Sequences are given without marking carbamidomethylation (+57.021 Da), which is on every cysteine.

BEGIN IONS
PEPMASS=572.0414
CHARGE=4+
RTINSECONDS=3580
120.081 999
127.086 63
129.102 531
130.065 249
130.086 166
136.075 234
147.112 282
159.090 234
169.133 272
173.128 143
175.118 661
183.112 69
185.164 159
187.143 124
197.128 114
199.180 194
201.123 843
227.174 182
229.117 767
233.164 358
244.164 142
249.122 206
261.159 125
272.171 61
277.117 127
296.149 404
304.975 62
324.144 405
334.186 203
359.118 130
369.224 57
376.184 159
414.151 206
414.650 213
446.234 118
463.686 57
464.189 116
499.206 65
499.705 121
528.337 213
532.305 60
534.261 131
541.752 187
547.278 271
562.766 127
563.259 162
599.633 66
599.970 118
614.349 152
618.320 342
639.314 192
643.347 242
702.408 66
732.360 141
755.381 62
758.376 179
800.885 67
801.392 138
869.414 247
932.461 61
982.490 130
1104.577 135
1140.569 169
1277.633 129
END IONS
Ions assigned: 175.118 y1 +R, 446.234 y4 +GVD, 547.278 y5 +T, 618.320 y6 +A, 755.381 y7 +H, 869.414 y9 +GG, 982.490 y10 +L, 1140.569 y12 +SA, 1277.633 y13 +H, 639.314 y13++, 732.360 y14++ +W, 800.885 y15++ +H, 534.261 y15+++, 599.633 y17+++ +PV, 229.117 b2 +VE, 376.184 b3 +F, 201.123 a2, 169.133 internal-PV-CO, 197.128 internal-PV, 233.164 internal-FL-CO, 249.122 internal-EF-CO, 261.159 internal-FL, 277.117 internal-EF, 296.149 internal-HW-CO, 324.144 internal-HW, 334.186 internal-PVH, 120.081 immonium F, 159.090 immonium W, 599.970 y17+++ isotope
Putative IDs:
  VEFLPVHWHSALGGHATGVDR (0.99)
Chemical formula: C104H153N31O28
Mass error: -6.0 ppm
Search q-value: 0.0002
From protein: SEC23-interacting protein (Sec23ip, Q6NZC7)
Protein positions: 491-511

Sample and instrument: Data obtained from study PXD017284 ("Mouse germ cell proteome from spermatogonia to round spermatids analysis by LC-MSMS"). This one is from Mus musculus. Enzymatic digestion was performed using trypsin. Recorded with HCD fragmentation (instrument: Q Exactive HF).